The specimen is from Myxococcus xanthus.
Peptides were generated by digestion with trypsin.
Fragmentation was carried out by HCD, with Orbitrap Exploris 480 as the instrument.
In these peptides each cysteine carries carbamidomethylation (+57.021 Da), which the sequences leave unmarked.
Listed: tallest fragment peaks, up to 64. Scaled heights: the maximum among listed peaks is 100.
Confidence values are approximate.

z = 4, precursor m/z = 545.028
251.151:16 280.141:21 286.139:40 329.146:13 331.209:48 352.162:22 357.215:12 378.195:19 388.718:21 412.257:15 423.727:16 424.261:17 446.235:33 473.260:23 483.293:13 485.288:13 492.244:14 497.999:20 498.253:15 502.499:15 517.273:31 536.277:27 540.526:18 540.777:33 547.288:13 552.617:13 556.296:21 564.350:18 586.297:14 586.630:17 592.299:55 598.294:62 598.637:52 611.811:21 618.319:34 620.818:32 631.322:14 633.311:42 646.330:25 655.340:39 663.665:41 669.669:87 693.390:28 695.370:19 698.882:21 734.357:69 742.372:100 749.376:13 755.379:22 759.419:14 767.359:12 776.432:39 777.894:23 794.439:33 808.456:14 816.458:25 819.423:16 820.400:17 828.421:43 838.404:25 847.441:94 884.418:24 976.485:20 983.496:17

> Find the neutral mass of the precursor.
Neutral mass = 4 × (m/z − 1.00728) = 2176.083 Da.

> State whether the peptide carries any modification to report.
No.

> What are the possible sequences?
GIDVHTGSAVEKVEHTADGVR
Confidence: 0.99

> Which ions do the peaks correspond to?
b3 286.14; y3 331.21; int. DVH 352.16; int. VEK 357.22; y7++ 378.20; y4 446.24; y9++ 492.24; y19++++ 502.50; y5 517.27; precursor-H2O++++ 540.53; precursor-NH3++++ 540.78; y10-H2O++ 547.29; y16+++ 552.62; y10++ 556.30; y17+++ 598.29; y11-H2O++ 611.81; y6 618.32; y11++ 620.82; y18+++ 631.32; y19+++ 669.67; y14++ 749.38; y7 755.38; b8 767.36; y15++ 777.89; y16-H2O++ 819.42; b9-H2O 820.40; y16++ 828.42; b9 838.40; y8 884.42; y9 983.50
Probable co-eluting peptide: HLVTLETVSGDAPAPK (3+), giving b2 251.15; y4 412.26; y5 483.29; b5 564.35; y7 655.34; b6 693.39; y8 742.37; b7 794.44